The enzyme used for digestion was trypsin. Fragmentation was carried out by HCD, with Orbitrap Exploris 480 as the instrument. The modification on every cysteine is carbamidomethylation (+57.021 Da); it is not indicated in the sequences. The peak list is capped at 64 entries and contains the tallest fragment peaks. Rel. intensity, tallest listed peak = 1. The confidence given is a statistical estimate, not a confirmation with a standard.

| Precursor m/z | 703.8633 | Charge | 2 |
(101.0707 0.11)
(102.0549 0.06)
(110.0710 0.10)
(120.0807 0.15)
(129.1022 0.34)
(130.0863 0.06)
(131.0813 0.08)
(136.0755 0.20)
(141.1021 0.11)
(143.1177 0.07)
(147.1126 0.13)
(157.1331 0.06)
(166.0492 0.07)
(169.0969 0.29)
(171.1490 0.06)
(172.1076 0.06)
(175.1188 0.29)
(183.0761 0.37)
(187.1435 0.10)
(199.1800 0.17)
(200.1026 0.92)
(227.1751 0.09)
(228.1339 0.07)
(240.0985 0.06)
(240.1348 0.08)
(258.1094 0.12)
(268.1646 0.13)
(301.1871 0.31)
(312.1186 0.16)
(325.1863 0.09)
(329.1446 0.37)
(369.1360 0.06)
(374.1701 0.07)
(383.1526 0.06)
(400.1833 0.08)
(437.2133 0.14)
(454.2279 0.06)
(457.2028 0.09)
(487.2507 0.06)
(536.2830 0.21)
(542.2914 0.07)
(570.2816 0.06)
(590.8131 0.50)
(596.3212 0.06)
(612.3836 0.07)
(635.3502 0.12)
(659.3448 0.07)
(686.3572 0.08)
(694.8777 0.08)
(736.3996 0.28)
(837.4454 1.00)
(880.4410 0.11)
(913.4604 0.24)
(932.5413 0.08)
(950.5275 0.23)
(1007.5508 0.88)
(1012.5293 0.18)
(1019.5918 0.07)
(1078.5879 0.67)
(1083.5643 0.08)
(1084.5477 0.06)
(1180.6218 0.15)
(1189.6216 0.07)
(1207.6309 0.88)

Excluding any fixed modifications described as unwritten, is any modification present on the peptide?
No, there is none to report.

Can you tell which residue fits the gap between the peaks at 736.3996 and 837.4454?
Gap of 101.0458 observed, consistent with residue mass 101.0477 for threonine (T).

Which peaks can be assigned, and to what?
175.1188 [y1], 437.2133 [y3], 536.2830 [y4], 635.3502 [y5], 736.3996 [y6], 837.4454 [y7], 950.5275 [y8], 1007.5508 [y9], 1078.5879 [y10], 1207.6309 [y11], 200.1026 [b2], 329.1446 [b3], 400.1833 [b4], 457.2028 [b5], 570.2816 [b6], 1189.6216 [y11-H2O], 659.3448 [y12-H2O²⁺], 183.0761 [b2-NH3], 312.1186 [b3-NH3], 383.1526 [b4-NH3], 172.1076 [a2], 542.2914 [a6], 240.0985 [internal QE-H2O], 258.1094 [internal QE], 101.0707 [imm Q], 102.0549 [imm E], 120.0807 [imm F]

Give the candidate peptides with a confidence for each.
AQEAGITTVVFDR, 0.99

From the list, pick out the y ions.
y1, y3, y4, y5, y6, y7, y8, y9, y10 and y11.

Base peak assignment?
It is y7 at m/z 837.4454: the last 7 residues (TTVVFDR), charge 1+.

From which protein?
Large ribosomal subunit protein uL18 (rplR, Q8A492, Bacteroides thetaiotaomicron), residues 79 to 91 (shared; other genes: 2).